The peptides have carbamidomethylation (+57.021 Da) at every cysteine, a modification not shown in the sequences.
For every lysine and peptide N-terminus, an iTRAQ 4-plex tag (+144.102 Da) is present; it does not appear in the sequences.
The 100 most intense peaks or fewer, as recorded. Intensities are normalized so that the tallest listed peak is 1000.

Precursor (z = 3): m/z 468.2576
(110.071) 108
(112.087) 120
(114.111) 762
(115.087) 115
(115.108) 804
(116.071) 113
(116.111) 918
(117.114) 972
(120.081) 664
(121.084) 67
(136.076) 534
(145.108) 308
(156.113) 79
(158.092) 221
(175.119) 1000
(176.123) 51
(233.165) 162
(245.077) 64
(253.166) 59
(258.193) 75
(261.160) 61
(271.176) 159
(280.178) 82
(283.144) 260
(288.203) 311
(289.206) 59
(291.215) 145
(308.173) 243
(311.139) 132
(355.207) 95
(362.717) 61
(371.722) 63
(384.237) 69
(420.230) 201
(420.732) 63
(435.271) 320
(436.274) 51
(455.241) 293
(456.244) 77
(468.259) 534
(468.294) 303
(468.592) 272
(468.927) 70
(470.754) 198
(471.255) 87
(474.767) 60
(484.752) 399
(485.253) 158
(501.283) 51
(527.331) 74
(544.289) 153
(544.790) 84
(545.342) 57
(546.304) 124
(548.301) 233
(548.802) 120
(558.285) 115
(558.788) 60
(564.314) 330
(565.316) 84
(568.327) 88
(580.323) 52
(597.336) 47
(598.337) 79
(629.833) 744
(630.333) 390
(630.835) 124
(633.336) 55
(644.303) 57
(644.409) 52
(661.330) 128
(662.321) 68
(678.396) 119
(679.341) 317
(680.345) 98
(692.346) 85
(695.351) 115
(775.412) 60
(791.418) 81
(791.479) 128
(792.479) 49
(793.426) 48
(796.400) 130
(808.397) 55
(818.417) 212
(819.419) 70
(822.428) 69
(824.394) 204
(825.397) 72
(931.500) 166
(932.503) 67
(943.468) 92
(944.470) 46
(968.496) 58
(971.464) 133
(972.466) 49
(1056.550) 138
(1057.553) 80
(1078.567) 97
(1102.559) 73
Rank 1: YFIRDEFLR
Estimated confidence: secure
Mods: only the fixed ones | Calculated monoisotopic mass: 1401.7527 Da | Error: -1.2 ppm | Explained intensity: 69% | Cleavages seen: 8 of 8 | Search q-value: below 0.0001 | Observed mass: 1401.751 Da | Order not shown by the fragments: none
Fragment assignments:
y1 175.12
reporter ion 117.11
reporter ion 116.11
reporter ion 115.11
reporter ion 114.11
F immonium 120.08
Y immonium 136.08
precursor+++ 468.26
b6++ 484.75
y4 564.31
y3 435.27
y5 679.34
y2 288.20
whole tag 145.11
b2 455.24
precursor+++ iso1 468.59
b1 308.17
y8++ 548.30
y1-NH3 158.09
y6-NH3 818.42
b5++ 420.23
y7-NH3 931.50
internal FI-CO 233.17
y2-NH3 271.18
b6++ iso1 485.25
y5-H2O 661.33
y4-H2O 546.30
y8++ iso1 548.80
R-NH3 immonium 112.09
b7++ 558.29
y5 iso1 680.35
y8-NH3 1078.57
b3 568.33
y4 iso1 565.32
a1 280.18
b2 iso1 456.24
precursor+++ iso2 468.93
y6-NH3 iso1 819.42
b5-NH3 822.43
y5-NH3 662.32
F immonium iso1 121.08
y7-NH3 iso1 932.50
internal DE 245.08
b5++ iso1 420.73
internal FI 261.16
b4++ 362.72
y7++ 474.77
b7++ iso1 558.79
y2 iso1 289.21
b6 968.50
y1 iso1 176.12
y3 iso1 436.27

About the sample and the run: The sample was prepared from Mus musculus. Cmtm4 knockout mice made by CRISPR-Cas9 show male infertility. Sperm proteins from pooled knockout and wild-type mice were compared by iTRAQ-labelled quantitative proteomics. Conditions of this sample: material: sperm; itraq mix: Cmtm4 knockout and wild type. Digestion protease: trypsin. The data come from Q Exactive.